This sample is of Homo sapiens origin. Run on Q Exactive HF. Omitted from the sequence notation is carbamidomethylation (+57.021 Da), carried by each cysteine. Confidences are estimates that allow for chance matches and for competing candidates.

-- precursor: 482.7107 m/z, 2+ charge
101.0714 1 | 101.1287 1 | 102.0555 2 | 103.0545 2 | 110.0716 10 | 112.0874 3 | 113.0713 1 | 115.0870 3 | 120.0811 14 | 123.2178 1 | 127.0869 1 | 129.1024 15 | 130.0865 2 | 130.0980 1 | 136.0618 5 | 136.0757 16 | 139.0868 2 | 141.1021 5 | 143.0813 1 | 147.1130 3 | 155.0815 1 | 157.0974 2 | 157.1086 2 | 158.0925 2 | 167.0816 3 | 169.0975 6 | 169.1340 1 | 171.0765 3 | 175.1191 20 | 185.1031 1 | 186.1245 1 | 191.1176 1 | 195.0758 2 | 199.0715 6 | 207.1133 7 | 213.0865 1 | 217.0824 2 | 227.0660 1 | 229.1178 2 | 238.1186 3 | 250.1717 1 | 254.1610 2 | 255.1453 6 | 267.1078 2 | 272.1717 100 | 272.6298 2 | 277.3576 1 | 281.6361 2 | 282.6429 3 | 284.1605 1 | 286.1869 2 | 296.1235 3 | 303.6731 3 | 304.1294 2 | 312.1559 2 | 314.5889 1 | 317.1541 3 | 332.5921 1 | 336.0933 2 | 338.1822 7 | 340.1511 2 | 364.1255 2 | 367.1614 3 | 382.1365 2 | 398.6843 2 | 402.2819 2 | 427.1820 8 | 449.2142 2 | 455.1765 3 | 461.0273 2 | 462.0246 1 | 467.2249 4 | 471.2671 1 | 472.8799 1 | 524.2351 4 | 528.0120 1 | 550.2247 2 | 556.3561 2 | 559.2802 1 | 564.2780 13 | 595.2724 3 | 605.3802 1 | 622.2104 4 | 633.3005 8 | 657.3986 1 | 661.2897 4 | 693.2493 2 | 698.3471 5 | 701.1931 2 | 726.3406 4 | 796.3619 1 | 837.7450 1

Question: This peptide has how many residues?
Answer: It has 8 residues.

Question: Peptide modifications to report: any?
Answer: Yes. Reportable: phosphorylation on S3.

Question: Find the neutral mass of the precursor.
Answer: 963.407 Da. Working: subtract the proton mass 1.00728 from the m/z, then multiply by 2.

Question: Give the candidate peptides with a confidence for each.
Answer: EDS(ph)IPAPR
Confidence in the match: probable
Close rivals: APS(ph)EIDPR (outside chance)
Different peptides fit this precursor.

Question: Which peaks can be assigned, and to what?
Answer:
- 102.0555: a1
- 112.0874: imm R-NH3
- 157.1086: y1-H2O
- 158.0925: y1-NH3
- 175.1191: y1
- 217.0824: a2
- 227.0660: b2-H2O
- 254.1610: y2-H2O
- 255.1453: y2-NH3
- 272.1717: y2
- 427.1820: b4-H3PO4
- 524.2351: b5-H3PO4
- 595.2724: b6-H3PO4
- 622.2104: b5
- 693.2493: b6

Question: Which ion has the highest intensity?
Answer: That peak, m/z 272.1717, is y2: the last 2 residues (PR), charge 1+.

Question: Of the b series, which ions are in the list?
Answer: b5 and b6.